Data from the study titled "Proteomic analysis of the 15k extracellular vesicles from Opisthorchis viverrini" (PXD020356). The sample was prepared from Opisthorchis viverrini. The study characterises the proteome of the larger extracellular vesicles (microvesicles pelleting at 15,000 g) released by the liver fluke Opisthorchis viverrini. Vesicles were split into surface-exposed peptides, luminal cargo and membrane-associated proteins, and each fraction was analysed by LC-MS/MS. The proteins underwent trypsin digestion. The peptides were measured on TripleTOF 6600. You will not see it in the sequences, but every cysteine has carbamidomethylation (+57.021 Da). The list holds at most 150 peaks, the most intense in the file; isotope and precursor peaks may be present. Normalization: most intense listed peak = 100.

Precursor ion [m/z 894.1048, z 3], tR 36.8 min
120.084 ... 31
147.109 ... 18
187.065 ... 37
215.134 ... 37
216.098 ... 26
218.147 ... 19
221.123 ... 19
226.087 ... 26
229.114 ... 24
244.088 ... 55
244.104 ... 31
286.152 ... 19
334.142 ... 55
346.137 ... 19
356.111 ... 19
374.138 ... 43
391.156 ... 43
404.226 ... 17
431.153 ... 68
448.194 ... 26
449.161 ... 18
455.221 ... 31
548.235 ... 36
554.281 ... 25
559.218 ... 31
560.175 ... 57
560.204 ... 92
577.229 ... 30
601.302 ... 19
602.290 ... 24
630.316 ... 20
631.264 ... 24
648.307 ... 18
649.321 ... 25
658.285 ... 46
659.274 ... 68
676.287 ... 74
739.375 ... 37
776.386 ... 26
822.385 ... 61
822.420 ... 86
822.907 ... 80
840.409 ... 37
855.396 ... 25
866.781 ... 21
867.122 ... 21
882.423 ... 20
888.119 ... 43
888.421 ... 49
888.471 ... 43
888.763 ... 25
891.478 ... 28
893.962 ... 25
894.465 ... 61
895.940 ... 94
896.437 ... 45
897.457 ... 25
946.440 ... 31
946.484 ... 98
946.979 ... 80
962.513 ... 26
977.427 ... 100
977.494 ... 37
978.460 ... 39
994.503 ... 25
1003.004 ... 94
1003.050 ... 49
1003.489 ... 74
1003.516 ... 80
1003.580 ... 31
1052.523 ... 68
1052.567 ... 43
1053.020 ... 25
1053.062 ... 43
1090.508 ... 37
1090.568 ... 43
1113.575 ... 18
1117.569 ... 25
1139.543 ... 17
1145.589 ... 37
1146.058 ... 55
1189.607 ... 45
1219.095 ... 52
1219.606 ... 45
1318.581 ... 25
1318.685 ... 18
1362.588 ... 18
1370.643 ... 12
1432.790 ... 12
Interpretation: QDFGEVLTFPDIEVLHTSM(+15.99)TWAK - 0.99
Theoretical neutral mass: 2679.2891 Da
Share of listed intensity explained: 47%
Cleavages seen: 11 of 22
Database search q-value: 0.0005
Measured neutral mass: 2679.293 Da
Order not fixed by the main ion series: Q1-D2, G4-E5, P10-E13, V14-H16, T17-T20, A22-K23
Assigned peaks: 946.484 [y16^2], 895.940 [y15^2], 1003.004 [y17^2], 560.204 [b5-NH3], 822.420 [y14^2], 946.979 [y16^2+i], 676.287 [b6], 431.153 [b4-NH3], 659.274 [b6-NH3], 1052.523 [y18^2], 822.385 [y7-H2O], 244.088 [b2], 1219.095 [y21^2], 888.421 [precursor-NH3^3], 658.285 [b6-H2O], 1189.607 [y10], 896.437 [y15^2+i], 1219.606 [y21^2+i], 391.156 [b3], 374.138 [b3-NH3], 1145.589 [y20^2], 840.409 [y7], 120.084 [imm. F], 559.218 [b5-H2O], 577.229 [b5], 776.386 [y7-CH4SO], 216.098 [a2], 554.281 [internal PDIEV], 994.503 [y17-NH3^2], 1053.020 [y18^2+i], 218.147 [y2], 1113.575 [y20-CH4SO^2], 404.226 [y3]